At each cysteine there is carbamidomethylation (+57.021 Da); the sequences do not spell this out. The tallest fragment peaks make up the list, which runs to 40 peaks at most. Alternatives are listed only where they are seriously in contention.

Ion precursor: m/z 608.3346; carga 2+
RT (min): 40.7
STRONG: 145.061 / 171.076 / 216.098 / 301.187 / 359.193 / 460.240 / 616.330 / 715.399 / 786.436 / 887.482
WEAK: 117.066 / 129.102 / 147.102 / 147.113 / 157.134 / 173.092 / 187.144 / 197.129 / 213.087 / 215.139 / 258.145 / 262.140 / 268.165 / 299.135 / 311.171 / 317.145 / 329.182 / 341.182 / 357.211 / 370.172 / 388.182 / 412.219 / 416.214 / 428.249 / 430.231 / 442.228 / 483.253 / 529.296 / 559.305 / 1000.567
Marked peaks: 147.11 y1 | 262.14 y2 | 359.19 y3 | 460.24 y4 | 559.31 y5 | 616.33 y6 | 715.40 y7 | 786.44 y8 | 887.48 y9 | 1000.57 y10 | 145.06 b2 | 216.10 b3 | 329.18 b4 | 430.23 b5 | 129.10 y1-H2O | 341.18 y3-H2O | 442.23 y4-H2O | 311.17 b4-H2O | 412.22 b5-H2O | 483.25 b6-H2O | 117.07 a2 | 301.19 a4 | 173.09 internal-TA | 187.14 internal-IT-CO | 197.13 internal-IT-H2O | 213.09 internal-PD | 215.14 internal-IT | 258.15 internal-GVT | 357.21 internal-AITA
Match: SGAITAVGVTPDK - 99%
Elemental formula: C52H90N14O19 | Precursor error: +3.3 ppm | Bond coverage: 11 of 12 | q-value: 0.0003 | Precursor neutral mass: 1214.655 Da | Order not shown by the fragments: S1-G2

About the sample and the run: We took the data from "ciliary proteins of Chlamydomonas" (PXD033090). Sample origin: Chlamydomonas reinhardtii. The protein sample was treated with trypsin for digestion. MS2 spectra: HCD, acquired on Q Exactive HF.